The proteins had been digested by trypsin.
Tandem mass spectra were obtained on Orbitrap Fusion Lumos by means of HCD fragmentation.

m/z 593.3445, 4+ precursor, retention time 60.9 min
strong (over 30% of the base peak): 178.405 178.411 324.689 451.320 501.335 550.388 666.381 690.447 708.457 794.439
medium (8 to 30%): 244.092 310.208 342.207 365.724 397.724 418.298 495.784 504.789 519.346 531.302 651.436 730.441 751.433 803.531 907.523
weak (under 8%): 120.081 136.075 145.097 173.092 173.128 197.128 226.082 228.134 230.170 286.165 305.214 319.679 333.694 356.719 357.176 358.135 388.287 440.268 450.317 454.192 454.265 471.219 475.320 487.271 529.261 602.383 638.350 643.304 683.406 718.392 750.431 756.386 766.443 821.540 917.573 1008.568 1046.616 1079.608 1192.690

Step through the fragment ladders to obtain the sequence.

The precursor has m/z 593.3445 and charge 4+, which gives a neutral mass of 2369.349 Da.

y ions read from the C-terminal end; the starting point is water plus a proton (19.018):
y1 451.320: +432.302 = K(+304.21)
y2 550.388: +99.068 = V
y3 651.436: +101.048 = T
y4 708.457: +57.021 = G
y5 821.540: +113.083 = L/I
What is left from the last y ion to MH+: 1548.82 = a gap, left open

Reading from the N-terminal end, the b series starts at a proton (1.007):
b1 418.298: +417.291 = L/I with the terminal +304.21
b2 519.346: +101.048 = T
b3 666.381: +147.035 = M(+15.99)
b4 794.439: +128.058 = Q
b5 907.523: +113.084 = L/I
b6 1008.568: +101.045 = T
b7 1079.608: +71.040 = A
b8 1192.690: +113.082 = L/I

Joining the ladders at b 1192.690 and y 821.540: 357.13 = a gap, left open

Reading, N- to C-terminus: (tmtpro)-LTM(ox)QLTAL{357.13}LGTVK(tmtpro) (unresolved stretches are given as masses). Mass does not tell L from I, so L stands for either.

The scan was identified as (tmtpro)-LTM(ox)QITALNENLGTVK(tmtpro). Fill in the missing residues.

Gap 357.13 -> NEN (357.128)
Calculated mass 2369.349 Da; observed 2369.349 Da.

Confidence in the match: near certain
Ions assigned:
| m/z | ion |
|---|---|
| 451.32 | y1 |
| 794.44 | b4 |
| 690.45 | y4-H2O |
| 666.38 | b3 |
| 708.46 | y4 |
| 550.39 | y2 |
| 501.34 | b2-H2O |
| 519.35 | b2 |
| 418.30 | b1 |
| 651.44 | y3 |
| 803.53 | y5-H2O |
| 907.52 | b5 |
| 730.44 | b4-CH4SO |
| 244.09 | int. NE |
| 305.21 | tag ion |
| 358.14 | int. NEN |
| 917.57 | y6-H2O |
| 226.08 | int. NE-H2O |
| 145.10 | int. TA-CO |
| 228.13 | int. LN |
| 471.22 | int. LNEN |
| 602.38 | b3-CH4SO |
| 1079.61 | b7 |
| 766.44 | a4 |
| 357.18 | int. LNE |
| 821.54 | y5 |
| 1192.69 | b8 |
| 1008.57 | b6 |
| 1046.62 | y7-H2O |
| 173.09 | int. TA |